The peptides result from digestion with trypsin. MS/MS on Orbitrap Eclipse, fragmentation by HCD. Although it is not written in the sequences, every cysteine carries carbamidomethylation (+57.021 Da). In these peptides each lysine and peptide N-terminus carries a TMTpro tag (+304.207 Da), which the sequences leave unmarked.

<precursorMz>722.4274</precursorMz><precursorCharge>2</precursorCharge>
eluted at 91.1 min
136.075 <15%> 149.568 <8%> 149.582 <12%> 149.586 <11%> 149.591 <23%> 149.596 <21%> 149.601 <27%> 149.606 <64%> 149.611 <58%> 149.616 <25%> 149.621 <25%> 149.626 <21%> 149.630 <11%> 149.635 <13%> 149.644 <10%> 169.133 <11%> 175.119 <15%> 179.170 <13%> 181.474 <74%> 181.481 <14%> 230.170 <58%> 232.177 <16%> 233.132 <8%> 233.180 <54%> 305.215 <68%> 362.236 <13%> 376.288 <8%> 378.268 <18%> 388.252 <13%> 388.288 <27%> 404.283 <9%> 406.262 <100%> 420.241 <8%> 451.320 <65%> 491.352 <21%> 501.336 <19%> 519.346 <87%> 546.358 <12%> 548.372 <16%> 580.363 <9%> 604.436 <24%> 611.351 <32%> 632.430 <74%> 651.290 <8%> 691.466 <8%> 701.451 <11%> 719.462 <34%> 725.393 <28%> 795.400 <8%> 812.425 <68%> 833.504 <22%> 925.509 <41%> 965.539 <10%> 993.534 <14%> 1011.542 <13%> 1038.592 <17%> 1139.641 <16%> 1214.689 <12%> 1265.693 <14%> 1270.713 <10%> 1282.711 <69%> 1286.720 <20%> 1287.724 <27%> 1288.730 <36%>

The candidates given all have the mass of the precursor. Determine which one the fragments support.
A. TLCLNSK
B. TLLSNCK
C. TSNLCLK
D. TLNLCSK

Answer: B, TLLSNCK.

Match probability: 99%
Peaks accounted for: tag ion 305.215, a(1) 378.268, b(1) 406.262, y(1) 451.320, a(2) 491.352, b(2)-18 501.336, b(2) 519.346, a(3) 604.436, y(2) 611.351, b(3) 632.430, a(4) 691.466, b(4)-18 701.451, b(4) 719.462, y(3) 725.393, y(4)-17 795.400, y(4) 812.425, b(5) 833.504, y(5) 925.509, a(6) 965.539, b(6) 993.534, y(6) 1038.592